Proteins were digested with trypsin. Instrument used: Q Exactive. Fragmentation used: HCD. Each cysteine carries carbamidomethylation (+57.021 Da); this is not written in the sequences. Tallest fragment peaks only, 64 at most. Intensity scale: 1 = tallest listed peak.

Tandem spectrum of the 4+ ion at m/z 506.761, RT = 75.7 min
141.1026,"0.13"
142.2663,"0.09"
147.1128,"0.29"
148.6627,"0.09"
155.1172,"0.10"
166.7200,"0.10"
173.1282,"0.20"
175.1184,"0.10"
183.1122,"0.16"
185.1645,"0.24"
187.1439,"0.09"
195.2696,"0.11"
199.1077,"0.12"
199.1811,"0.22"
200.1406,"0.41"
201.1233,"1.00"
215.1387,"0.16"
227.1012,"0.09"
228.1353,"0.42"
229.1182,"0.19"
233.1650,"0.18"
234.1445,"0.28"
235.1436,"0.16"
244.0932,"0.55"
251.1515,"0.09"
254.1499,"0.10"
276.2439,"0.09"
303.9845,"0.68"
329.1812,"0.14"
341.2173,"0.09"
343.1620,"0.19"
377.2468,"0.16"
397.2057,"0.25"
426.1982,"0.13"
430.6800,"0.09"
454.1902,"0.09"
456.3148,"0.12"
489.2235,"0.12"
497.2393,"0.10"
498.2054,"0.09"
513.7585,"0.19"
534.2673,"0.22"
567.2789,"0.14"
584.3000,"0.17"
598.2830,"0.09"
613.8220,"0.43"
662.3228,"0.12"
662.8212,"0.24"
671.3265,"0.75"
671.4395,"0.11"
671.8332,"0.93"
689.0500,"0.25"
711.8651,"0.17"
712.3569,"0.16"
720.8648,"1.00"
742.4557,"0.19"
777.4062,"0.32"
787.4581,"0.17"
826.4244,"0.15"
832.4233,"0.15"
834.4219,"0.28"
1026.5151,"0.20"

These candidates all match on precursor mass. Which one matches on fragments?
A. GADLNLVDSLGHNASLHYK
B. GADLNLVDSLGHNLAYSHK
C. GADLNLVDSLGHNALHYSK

Answer: C, GADLNLVDSLGHNALHYSK. b and y ions matched: 11 for A, 12 for B and 15 for C.

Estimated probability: 0.99
Peak assignments: 720.8648 y13^2; 201.1233 int. SL; 671.8332 y12^2 iso1; 671.3265 y12^2; 244.0932 b3; 613.8220 y11^2; 228.1353 int. LN; 200.1406 int. LN-CO; 777.4062 y14^2; 147.1128 y1; 834.4219 y15^2; 234.1445 y2; 397.2057 y3; 662.8212 y12-NH3^2; 534.2673 y4; 173.1282 int. SL-CO; 1026.5151 y9; 343.1620 int. DLN; 229.1182 int. DL; 513.7585 y9^2; 711.8651 y13-H2O^2; 584.3000 b6; 183.1122 int. SL-H2O; 712.3569 y13-NH3^2; 832.4233 y7; 567.2789 b6-NH3; 199.1077 y3^2; 662.3228 y12-H2O^2; 341.2173 int. LNL; 454.1902 b5-NH3; 251.1515 int. LH